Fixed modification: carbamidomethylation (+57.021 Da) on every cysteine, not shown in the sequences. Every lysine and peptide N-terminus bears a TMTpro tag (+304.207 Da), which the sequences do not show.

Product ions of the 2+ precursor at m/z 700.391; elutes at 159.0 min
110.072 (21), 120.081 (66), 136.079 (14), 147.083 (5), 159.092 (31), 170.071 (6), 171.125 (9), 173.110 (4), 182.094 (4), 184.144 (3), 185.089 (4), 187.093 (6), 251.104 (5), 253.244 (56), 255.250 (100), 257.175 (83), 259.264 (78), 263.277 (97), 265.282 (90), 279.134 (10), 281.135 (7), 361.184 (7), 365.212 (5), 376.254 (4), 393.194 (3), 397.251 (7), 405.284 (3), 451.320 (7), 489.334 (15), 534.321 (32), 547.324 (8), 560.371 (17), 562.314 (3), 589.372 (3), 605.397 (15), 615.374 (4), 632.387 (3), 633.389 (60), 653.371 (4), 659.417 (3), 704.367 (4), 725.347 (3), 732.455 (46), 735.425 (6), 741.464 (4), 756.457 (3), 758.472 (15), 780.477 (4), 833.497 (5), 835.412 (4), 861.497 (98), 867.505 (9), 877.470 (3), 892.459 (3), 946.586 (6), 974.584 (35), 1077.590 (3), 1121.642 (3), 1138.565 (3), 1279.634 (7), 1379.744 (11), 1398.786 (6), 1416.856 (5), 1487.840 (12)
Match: GATVVELFPY (prob. 0.98)
Molecular formula: C61[13C]7H103N11[15N]2O18 | Backbone bonds with an ion: 6 of 9 | Protein: Protein O-linked-mannose beta-1,4-N-acetylglucosaminyltransferase 2 (Pomgnt2, G3H976) | Position in protein: 358-367 | Organism: Cricetulus griseus | Neutral mass: 1398.767 Da | Residues the ladder does not order: G1-T3, P9-Y10
Fragment matches:
279.134 y2 +PY
534.321 b3 +GAT
633.389 b4 +V
732.455 b5 +V
861.497 b6 +E
974.584 b7 +L
1121.642 b8 +F
615.374 b4-H2O
605.397 a4
946.586 a7
120.081 immonium F

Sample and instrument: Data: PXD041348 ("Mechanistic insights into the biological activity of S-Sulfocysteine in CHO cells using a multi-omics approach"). The sample was obtained from Cricetulus griseus. Cell pellets lysed in RIPA, reduced/alkylated, on-bead trypsin digestion (KingFisher), TMTpro 16plex labeling, mixed, high-pH reversed-phase fractionation; nanoLC on Aurora C18 column with timsTOF Pro in DDA-PASEF positive mode. Conditions of this sample: run type: fraction series; strain: CHO-K1 GS; material: cells; extract: tryptic peptides, high pH reversed-phase fraction; fraction: fraction 3. The digesting enzyme was trypsin. Which instrument? timsTOF Pro.